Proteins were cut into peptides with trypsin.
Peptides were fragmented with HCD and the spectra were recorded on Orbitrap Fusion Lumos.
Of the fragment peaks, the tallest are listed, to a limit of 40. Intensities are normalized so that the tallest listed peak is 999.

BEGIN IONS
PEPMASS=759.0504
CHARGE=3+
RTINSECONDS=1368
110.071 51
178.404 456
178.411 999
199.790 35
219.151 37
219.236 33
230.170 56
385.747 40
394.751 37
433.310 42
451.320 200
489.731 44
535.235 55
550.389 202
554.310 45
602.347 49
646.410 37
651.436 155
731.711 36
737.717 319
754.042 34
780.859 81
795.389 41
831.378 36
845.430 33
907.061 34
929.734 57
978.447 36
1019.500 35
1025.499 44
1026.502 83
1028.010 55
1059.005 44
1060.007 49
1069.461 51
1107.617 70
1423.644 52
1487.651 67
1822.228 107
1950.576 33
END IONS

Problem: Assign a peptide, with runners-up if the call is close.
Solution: (tmtpro)-M(ox)VDENC(cam)VGFDHTVK(tmtpro) - near certain

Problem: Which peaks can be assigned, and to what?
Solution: 110.071 immonium H; 385.747 y4-H2O^2; 394.751 y4^2; 433.310 y1-H2O; 451.320 y1; 550.389 y2; 554.310 y7^2; 602.347 b3-CH4SO; 651.436 y3; 737.717 p-CH4SO^3; 795.389 b4; 845.430 b5-CH4SO; 1069.461 b6; 1107.617 y7; 1423.644 b10-CH4SO; 1487.651 b10

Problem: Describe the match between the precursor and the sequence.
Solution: The deviation from the calculated m/z of 759.0496 is +1.0 ppm.